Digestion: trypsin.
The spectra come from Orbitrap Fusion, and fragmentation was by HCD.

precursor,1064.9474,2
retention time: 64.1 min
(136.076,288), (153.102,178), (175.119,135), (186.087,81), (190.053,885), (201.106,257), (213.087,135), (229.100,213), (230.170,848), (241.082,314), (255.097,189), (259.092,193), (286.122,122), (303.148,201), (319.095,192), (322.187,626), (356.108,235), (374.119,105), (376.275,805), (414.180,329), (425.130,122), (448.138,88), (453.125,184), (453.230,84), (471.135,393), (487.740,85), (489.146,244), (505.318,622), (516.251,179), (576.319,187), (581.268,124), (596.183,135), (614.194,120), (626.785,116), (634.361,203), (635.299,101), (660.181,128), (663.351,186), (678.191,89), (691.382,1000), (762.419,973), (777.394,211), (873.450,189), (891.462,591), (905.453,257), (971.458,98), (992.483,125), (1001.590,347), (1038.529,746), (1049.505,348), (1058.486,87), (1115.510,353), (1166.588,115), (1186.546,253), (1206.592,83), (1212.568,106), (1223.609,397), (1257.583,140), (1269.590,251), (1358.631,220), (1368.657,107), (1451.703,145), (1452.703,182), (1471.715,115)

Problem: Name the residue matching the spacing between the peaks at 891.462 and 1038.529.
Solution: The match is phenylalanine (F): gap 147.067, residue mass 147.068.

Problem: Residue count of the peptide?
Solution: The peptide has 16 residues.

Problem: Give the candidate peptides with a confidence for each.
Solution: (ac)-M(ox)EEDDPMGQFEAGEEK(tmt)
Confidence: firm

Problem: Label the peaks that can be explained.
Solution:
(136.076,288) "unknown", (153.102,178) "unknown", (175.119,135) "unknown", (186.087,81) "internal GQ", (190.053,885) "b1+", (201.106,257) "internal PM-CO", (213.087,135) "internal DP", (229.100,213) "internal PM", (230.170,848) "cleaved tag", (241.082,314) "internal EE-H2O", (255.097,189) "b2-CH4SO+", (259.092,193) "internal EE", (286.122,122) "internal PMG", (303.148,201) "unknown", (319.095,192) "b2+", (322.187,626) "unknown", (356.108,235) "internal EED-H2O", (374.119,105) "internal EED", (376.275,805) "y1+", (414.180,329) "internal PMGQ", (425.130,122) "unknown", (448.138,88) "b3+", (453.125,184) "unknown", (453.230,84) "unknown", (471.135,393) "unknown", (487.740,85) "unknown", (489.146,244) "internal EEDD", (505.318,622) "y2+", (516.251,179) "unknown", (576.319,187) "unknown", (581.268,124) "unknown", (596.183,135) "unknown", (614.194,120) "b5-CH4SO+", (626.785,116) "unknown", (634.361,203) "y3+", (635.299,101) "unknown", (660.181,128) "b5-H2O+", (663.351,186) "unknown", (678.191,89) "b5+", (691.382,1000) "y4+", (762.419,973) "y5+", (777.394,211) "unknown", (873.450,189) "y6-H2O+", (891.462,591) "y6+", (905.453,257) "unknown", (971.458,98) "unknown", (992.483,125) "unknown", (1001.590,347) "unknown", (1038.529,746) "y7+", (1049.505,348) "unknown", (1058.486,87) "unknown", (1115.510,353) "unknown", (1166.588,115) "y8+", (1186.546,253) "unknown", (1206.592,83) "y9-NH3+", (1212.568,106) "unknown", (1223.609,397) "y9+", (1257.583,140) "unknown", (1269.590,251) "unknown", (1358.631,220) "unknown", (1368.657,107) "unknown", (1451.703,145) "y11+", (1452.703,182) "y11+ 13C", (1471.715,115) "unknown"

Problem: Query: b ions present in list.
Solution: b1, b2, b3 and b5.

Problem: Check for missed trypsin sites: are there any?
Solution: No.

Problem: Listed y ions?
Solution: y1, y2, y3, y4, y5, y6, y7, y8, y9 and y11.